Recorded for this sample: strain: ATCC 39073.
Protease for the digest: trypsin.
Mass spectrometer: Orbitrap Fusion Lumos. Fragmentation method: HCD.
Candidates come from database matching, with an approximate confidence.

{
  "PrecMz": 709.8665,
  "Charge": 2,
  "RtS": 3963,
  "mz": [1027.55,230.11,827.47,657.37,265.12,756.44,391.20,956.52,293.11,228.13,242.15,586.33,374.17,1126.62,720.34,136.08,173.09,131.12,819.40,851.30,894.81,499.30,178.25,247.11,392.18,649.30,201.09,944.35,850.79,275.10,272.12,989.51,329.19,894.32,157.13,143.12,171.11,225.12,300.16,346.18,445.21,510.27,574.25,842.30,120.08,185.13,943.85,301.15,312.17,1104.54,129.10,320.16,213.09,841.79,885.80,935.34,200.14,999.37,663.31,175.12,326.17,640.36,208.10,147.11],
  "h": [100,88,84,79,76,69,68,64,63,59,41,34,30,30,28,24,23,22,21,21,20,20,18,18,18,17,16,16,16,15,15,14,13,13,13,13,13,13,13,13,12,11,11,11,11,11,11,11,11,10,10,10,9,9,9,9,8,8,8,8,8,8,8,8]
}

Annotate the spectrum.
| m/z | ion |
|---|---|
| 175.12 | y1 |
| 329.19 | y3 |
| 499.30 | y5 |
| 586.33 | y6 |
| 657.37 | y7 |
| 756.44 | y8 |
| 827.47 | y9 |
| 956.52 | y10 |
| 1027.55 | y11 |
| 1126.62 | y12 |
| 293.11 | b2 |
| 392.18 | b3 |
| 663.31 | b6 |
| 312.17 | y3-NH3 |
| 275.10 | b2-H2O |
| 374.17 | b3-H2O |
| 445.21 | b4-H2O |
| 574.25 | b5-H2O |
| 265.12 | a2 |
| 143.12 | internal VA-CO |
| 171.11 | internal VA |
| 173.09 | internal AE-CO |
| 201.09 | internal AE |
| 228.13 | internal GLG |
| 242.15 | internal AVA |
| 272.12 | internal AEA |
| 300.16 | internal VAE |
| 136.08 | immonium Y |

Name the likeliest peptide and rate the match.
EYVAEAVASGLGPR (very strong)

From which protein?
uroporphyrinogen-III C-methyltransferase (Moth_1248, Q2RJ27), residues 366 to 379.

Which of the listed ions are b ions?
b2, b3 and b6.

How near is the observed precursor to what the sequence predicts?
The expected m/z is 709.8673, making the error -1.2 ppm.